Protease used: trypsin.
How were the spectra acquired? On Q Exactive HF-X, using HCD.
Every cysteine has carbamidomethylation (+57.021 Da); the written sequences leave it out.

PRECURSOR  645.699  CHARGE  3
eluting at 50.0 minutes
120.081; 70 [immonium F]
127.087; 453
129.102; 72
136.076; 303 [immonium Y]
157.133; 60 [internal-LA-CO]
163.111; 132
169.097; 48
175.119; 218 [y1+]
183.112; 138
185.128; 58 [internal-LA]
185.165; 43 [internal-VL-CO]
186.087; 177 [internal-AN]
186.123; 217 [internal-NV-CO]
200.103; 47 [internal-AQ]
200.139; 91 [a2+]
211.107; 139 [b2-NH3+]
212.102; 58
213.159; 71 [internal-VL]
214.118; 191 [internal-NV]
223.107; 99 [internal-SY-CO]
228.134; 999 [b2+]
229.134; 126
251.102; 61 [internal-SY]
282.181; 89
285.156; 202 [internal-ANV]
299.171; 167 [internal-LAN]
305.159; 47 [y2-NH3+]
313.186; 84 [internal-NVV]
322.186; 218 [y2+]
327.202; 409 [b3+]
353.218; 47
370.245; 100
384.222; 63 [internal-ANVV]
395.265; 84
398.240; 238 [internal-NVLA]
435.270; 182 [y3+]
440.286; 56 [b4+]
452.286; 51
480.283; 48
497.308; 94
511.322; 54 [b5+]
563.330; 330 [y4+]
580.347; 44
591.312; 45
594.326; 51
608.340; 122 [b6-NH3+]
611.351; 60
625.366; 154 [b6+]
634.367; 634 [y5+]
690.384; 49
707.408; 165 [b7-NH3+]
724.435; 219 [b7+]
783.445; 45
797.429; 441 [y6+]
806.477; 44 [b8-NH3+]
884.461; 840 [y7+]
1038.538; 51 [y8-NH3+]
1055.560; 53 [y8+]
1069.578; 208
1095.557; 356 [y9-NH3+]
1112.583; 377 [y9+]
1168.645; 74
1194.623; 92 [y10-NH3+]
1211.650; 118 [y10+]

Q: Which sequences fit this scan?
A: LNVLANVVGK(+43.01)SYAQIFR
Confidence in the match: 90%
Next best: nothing close

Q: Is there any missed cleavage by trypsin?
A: No site was missed.